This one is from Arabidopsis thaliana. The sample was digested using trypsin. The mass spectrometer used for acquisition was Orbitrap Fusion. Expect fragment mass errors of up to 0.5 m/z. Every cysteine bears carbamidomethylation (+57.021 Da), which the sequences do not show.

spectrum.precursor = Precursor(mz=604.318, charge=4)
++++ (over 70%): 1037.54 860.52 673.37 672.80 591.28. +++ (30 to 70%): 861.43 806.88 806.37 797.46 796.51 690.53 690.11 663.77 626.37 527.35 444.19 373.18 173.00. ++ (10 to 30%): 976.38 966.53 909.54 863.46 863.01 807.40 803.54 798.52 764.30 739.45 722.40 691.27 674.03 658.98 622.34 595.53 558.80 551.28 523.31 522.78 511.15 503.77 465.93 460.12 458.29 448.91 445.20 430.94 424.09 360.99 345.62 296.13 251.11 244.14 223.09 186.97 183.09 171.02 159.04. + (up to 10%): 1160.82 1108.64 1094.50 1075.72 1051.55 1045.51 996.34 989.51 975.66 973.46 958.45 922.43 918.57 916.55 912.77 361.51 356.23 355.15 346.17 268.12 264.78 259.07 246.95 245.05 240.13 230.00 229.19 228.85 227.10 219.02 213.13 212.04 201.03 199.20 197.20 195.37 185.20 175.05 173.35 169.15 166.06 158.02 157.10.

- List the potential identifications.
  HIKDQPPVEAGDGPIGLVM[Oxidation]APTR, probability 0.99

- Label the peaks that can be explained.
    591.28 y5+
  672.80 b13++
  860.52 y8+
  444.19 y4+
  663.77 b13-H2O++
  690.53 y6+
  373.18 y3+
  861.43 y8+ isotope
  806.88 b16++
  622.34 b5+
  458.29 b8++
  803.54 y7+
  445.20 y4+ isotope
  522.78 b9++
  251.11 b2+
  430.94 y8++
  223.09 a2+ or y4++
  296.13 y5++
  863.01 b17++
  175.05 y1+
  356.23 y3-NH3+
  259.07 y2-NH3+
  973.46 y9+
  355.15 y3-H2O+
  912.77 b18++
  157.10 y1-H2O+

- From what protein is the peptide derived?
  DEAD-box ATP-dependent RNA helicase 42 (RH42, Q8H0U8), residues 590 to 612 (shared; other genes: 8).

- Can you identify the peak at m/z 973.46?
  The peak at m/z 973.46 comes from y9+, that is, the last 9 residues (IGLVMAPTR), charge 1+.

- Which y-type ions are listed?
  y1, y3, y4, y5, y6, y7, y8 and y9.

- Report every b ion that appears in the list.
  b2, b5, b8, b9, b13, b16, b17 and b18.